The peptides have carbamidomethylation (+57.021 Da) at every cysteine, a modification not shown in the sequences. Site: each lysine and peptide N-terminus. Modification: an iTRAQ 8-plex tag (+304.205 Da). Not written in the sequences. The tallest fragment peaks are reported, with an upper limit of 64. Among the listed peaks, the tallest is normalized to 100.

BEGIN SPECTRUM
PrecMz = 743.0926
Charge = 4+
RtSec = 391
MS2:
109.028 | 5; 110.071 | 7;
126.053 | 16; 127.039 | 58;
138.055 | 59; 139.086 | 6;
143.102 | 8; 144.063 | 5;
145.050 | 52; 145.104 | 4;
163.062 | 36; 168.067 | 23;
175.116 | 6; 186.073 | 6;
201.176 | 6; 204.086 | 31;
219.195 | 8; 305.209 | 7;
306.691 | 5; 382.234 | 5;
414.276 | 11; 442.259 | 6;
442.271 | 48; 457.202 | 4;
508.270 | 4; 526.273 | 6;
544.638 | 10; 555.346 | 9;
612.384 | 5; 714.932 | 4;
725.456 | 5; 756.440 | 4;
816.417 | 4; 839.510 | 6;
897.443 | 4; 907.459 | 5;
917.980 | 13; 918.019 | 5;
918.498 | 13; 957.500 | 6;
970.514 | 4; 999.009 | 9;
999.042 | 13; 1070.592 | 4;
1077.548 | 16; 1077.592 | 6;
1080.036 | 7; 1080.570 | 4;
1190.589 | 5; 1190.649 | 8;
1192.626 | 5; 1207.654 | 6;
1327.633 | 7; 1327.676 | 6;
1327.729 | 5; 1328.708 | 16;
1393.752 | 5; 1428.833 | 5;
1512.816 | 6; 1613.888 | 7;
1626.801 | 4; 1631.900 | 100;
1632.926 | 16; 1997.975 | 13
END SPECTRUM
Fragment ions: y1 = 175.116, b1 = 442.271, b2 = 555.346, b3 = 612.384, b3^2 = 306.691, b4 = 725.456, b5 = 839.510, y9-NH3 = 970.514, a1 = 414.276, ox HexNAc fragment = 138.055, ox HexNAc fragment = 144.063, ox HexNAc-2H2O = 168.067, ox HexNAc-H2O = 186.073, ox HexNAc = 204.086, Y1^3 = 544.638, Y2^2 = 917.980, Y3^2 = 999.009, Y4^2 = 1080.036, Y0 = 1428.833, Y1 = 1631.900, H immonium = 110.071, intact tag = 305.209
Peptide: HIGINVN[Glycan:HexNAc2Hex7]TTR - high
Modifications: an N-glycan of composition HexNAc2Hex7 on N7
Theoretical neutral mass: 2968.3437 Da
Error: -0.8 ppm
Neutral mass: 2968.341 Da
Residues whose order the peaks leave open: V6-T9

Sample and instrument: The sample originates from Arachis hypogaea. Experimental condition: run type: fraction series; material: shell; extract: high-pH reversed-phase peptide fraction; itraq channels: mixed treatment conditions. Protease for the digest: trypsin. Spectra from TripleTOF 5600.